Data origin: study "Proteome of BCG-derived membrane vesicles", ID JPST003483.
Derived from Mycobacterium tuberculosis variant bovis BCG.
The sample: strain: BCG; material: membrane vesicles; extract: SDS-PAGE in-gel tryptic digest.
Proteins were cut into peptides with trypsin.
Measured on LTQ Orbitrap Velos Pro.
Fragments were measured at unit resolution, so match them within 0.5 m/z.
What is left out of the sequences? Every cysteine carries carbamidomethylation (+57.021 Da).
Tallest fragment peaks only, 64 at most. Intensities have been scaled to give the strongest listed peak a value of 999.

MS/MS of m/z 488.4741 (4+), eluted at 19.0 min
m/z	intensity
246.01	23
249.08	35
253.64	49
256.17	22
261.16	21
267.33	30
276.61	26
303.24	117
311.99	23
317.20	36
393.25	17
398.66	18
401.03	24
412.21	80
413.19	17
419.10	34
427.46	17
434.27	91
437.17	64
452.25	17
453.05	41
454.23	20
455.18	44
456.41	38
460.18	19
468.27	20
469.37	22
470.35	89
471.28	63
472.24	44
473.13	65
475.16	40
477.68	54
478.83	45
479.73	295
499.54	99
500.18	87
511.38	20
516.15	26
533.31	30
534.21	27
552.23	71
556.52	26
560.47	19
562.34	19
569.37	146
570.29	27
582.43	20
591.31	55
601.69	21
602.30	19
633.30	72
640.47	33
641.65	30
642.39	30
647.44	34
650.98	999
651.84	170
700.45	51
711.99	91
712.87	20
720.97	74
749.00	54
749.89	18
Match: EHSTPVYCHAEEVGHAK (99%)
Elemental formula: C83H123N25O28S; Calculated mass: 1949.8690 Da; Bonds covered: 5 of 16; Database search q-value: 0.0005; Precursor neutral mass: 1949.867 Da
Fragment annotation:
* 434.27 = y11+++
* 455.18 = b4
* 499.54 = y13+++
* 552.23 = b5
* 569.37 = y10++
* 640.47 = y6
* 650.98 = y11++
* 711.99 = b12-H2O++